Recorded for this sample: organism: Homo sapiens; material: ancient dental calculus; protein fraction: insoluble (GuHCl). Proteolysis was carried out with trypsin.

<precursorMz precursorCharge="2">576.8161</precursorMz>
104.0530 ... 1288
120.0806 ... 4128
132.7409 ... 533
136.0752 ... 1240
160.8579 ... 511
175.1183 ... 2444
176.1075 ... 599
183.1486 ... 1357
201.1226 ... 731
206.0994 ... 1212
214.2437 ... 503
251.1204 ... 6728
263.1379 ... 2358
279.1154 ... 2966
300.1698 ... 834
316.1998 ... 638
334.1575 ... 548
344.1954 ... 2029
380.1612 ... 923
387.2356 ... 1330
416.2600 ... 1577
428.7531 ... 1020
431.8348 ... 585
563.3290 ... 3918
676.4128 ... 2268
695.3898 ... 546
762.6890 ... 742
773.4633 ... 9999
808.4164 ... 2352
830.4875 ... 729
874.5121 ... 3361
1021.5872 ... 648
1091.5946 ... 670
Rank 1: MFTPLFALGR
Posterior probability: 99%
PTMs: none | Chemical formula: C55H85N13O12S | Precursor mass error: +1.3 ppm | Bond coverage: 7 of 9 | Precursor neutral mass: 1151.618 Da | Order not fixed by the main ion series: A7-G9
Peaks accounted for: 104.05 M immonium | 120.08 F immonium | 175.12 y1 | 251.12 a2 | 279.12 b2 | 380.16 b3 | 387.24 y7^2 | 416.26 y4 | 428.75 y8-H2O^2 | 563.33 y5 | 676.41 y6 | 773.46 y7 | 874.51 y8 | 1021.59 y9